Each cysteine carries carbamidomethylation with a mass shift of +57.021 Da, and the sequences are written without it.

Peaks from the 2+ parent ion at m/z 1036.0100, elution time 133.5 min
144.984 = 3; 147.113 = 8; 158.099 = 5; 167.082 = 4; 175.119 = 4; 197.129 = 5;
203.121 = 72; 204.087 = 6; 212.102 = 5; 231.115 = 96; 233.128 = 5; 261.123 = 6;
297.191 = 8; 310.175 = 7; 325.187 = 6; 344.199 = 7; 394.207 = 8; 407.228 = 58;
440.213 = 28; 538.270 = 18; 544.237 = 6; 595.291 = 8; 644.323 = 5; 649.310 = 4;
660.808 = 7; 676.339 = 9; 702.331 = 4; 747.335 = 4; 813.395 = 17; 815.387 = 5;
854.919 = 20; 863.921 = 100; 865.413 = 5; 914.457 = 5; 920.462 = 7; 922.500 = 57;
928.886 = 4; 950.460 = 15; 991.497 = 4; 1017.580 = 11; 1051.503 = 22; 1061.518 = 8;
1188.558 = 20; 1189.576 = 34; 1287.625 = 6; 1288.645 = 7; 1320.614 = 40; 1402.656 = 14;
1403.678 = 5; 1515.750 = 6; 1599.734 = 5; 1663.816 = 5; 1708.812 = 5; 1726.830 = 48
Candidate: MVIPGGIDVHTHFQMPYK via the M+1 peak, probability 0.90
Modifications: none; Calculated monoisotopic mass: 2069.0227 Da; Backbone bonds with an ion: 14 of 17; From protein: Dihydropyrimidinase-related protein 3 (DPYSL3, Q14195); Location: 64-81; Protein's organism: Homo sapiens; Observed mass: 2070.005 Da (M+1 peak)
What each peak is: 147.113 = y1+, 203.121 = a2+, 212.102 = internal PGG, 231.115 = b2+, 233.128 = internal PY-CO, 261.123 = internal PY, 310.175 = y2+, 325.187 = internal IPGG, 344.199 = b3+, 407.228 = y3+, 440.213 = internal PGGID, 538.270 = y4+, 644.323 = y10++, 813.395 = y6+, 815.387 = y14++, 854.919 = y15-H2O++, 863.921 = y15++, 920.462 = y16++, 950.460 = y7+, 1051.503 = y8+, 1188.558 = y9+, 1287.625 = y10+, 1402.656 = y11+, 1515.750 = y12+, 1663.816 = b15+, 1708.812 = y15-H2O+, 1726.830 = y15+

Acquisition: The sample analysed here came from Homo sapiens. The sample: material: saphenous vein tissue; clinical group: varicose vein; extract: 0.5 M NaCl extract. Digestion: trypsin. Precursors were fragmented using HCD.